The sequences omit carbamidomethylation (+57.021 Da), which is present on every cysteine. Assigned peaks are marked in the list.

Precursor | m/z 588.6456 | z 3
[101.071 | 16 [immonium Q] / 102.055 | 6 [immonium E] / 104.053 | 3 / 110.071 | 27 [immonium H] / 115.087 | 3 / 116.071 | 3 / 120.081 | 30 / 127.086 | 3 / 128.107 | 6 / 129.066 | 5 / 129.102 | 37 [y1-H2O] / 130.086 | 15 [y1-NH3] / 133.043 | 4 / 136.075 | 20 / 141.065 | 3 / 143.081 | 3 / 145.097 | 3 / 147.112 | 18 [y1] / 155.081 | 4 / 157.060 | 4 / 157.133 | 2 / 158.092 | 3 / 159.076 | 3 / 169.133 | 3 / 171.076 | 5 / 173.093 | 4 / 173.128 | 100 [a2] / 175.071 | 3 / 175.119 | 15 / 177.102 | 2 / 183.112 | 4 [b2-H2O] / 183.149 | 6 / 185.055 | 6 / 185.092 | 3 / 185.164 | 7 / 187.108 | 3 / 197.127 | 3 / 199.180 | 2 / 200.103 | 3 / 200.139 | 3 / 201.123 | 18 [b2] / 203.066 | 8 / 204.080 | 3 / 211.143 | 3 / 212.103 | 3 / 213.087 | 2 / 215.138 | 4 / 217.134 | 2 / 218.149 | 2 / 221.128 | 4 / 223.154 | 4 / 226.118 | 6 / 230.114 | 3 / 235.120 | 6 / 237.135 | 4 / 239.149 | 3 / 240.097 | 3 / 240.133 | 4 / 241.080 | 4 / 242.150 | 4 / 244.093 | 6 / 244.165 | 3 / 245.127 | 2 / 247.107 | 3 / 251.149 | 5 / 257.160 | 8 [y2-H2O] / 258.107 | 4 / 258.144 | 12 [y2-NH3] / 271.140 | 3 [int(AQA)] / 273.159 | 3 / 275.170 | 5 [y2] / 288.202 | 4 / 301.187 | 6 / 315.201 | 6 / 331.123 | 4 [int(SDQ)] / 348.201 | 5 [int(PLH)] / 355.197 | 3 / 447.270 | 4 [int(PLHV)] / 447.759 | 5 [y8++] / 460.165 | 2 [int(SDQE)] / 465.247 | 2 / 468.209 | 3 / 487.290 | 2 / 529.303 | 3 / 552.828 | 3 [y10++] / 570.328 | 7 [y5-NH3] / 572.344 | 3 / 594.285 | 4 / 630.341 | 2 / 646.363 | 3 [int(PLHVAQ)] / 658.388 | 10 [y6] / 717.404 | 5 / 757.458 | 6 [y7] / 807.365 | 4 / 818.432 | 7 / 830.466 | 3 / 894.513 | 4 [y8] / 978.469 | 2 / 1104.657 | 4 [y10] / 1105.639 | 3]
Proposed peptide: SLSDQEPLHVAQALQK
How sure: 0.90
Chemical formula: C76H126N22O26 | Explained intensity: 50% | Backbone bonds with an ion: 7 of 15 | From protein: Plasminogen activator inhibitor 1 (SERPINE1, P05121) | Organism: Homo sapiens | Measured neutral mass: 1762.915 Da | Order not shown by the fragments: S1-L2, S3-E6, P7-L8, A11-L14

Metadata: Sample from Homo sapiens. Precursor fragmentation: HCD.